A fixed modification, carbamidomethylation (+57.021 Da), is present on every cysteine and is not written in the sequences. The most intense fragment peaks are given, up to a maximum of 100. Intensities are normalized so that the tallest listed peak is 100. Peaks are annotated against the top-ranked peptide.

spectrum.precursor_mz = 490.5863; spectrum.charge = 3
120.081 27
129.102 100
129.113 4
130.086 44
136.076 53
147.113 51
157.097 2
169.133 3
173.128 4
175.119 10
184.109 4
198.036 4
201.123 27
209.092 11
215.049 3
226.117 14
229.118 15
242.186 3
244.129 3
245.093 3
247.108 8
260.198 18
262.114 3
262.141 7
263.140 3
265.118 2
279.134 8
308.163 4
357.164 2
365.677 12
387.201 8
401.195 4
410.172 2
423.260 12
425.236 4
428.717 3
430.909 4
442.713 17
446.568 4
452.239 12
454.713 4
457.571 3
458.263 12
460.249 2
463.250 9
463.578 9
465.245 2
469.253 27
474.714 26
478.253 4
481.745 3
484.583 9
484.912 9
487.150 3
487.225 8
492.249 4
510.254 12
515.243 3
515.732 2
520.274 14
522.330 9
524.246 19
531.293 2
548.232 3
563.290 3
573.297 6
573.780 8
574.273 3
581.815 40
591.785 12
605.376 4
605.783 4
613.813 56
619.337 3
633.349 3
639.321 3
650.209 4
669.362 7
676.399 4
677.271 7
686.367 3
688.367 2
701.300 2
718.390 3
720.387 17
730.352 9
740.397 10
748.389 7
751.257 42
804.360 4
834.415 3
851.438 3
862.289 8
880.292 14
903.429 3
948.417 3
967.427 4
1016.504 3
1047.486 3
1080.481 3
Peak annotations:
147.113: y1 +K
260.198: y2 +L
423.260: y3 +Y
522.330: y4 +V
669.362: y5 +M[+15.9949]
740.397: y6 +A
563.290: y9^2 +RND
613.813: y10^2 +T
452.239: y11^3 +K
244.129: b2 +DK
308.163: b5^2 +TRN
730.352: b6 +D
365.677: b6^2
401.195: b7^2 +A
948.417: b8 +M[+15.9949]
474.714: b8^2
1047.486: b9 +V
524.246: b9^2
605.783: b10^2 +Y
129.102: y1-18
130.086: y1-17
242.186: y2-18
676.399: y6-64
531.293: y9-64^2
581.815: y10-64^2
226.117: b2-18
357.164: b6-17^2
515.243: b9-18^2
515.732: b9-17^2
469.253: precursor-64^3
484.583: precursor-18^3
484.912: precursor-17^3
410.172: int(M[+15.9949]VY)
487.225: int(TRND)
129.113: Imm-R
136.076: Imm-Y
Ranking:
* DKTRNDAM[+15.9949]VYLK (firm)
Modifications: oxidation on M8 | Chemical formula: C62H104N18O21S | Calculated mass: 1468.7344 Da | Precursor error: +1.8 ppm | Explained intensity: 57% | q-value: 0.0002 | Precursor neutral mass: 1468.737 Da

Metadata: The protease here was trypsin. Fragmentation type: HCD.